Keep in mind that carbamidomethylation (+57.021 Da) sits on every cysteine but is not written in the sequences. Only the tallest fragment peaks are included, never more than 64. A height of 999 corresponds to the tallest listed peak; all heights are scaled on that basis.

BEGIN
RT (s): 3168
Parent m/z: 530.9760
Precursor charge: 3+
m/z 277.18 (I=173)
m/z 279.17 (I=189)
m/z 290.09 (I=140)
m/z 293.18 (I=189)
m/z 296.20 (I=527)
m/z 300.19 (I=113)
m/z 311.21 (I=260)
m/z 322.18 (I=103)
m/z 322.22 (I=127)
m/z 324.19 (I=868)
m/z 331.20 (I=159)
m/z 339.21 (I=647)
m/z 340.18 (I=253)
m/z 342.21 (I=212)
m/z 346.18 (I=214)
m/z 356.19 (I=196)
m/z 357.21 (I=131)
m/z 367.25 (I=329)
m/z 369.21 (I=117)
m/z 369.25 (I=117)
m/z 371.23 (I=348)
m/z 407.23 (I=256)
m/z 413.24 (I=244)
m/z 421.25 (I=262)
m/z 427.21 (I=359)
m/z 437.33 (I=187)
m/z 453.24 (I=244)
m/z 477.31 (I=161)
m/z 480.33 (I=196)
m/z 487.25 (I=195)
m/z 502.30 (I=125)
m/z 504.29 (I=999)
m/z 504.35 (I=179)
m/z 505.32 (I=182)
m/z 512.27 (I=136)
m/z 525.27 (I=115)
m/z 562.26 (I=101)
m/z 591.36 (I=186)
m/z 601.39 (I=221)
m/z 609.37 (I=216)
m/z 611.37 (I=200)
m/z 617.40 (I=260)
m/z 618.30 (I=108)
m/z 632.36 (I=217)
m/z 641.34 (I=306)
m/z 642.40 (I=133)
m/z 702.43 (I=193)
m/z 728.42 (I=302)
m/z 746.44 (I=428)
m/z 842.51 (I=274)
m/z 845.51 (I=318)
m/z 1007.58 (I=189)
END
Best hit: ELVELPLRHPQLF
Confidence in the match: about even
Next best: ELVELPLRHPQIF, about even
These differ only by I and L, which have the same mass.
What each peak is for the first candidate:
279.17 → y2 +LF
407.23 → y3 +Q
504.29 → y4 +P
641.34 → y5 +H
1007.58 → y8 +PLR
342.21 → b3 +ELV
487.25 → y4-NH3
324.19 → b3-H2O
453.24 → b4-H2O
339.21 → int. PQL
367.25 → int. PLR

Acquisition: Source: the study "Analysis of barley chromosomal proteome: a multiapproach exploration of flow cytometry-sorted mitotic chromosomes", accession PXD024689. Sample from Hordeum vulgare. The study characterises the proteome of barley mitotic metaphase chromosomes purified by flow cytometric sorting, testing several nuclease-assisted protein extraction and peptide fractionation protocols. Enrichment of chromosomal proteins was assessed against the original root-tip homogenate and the chromosome-depleted fraction. Peptides were produced with trypsin as the protease. The mass spectrometer used for acquisition was maXis.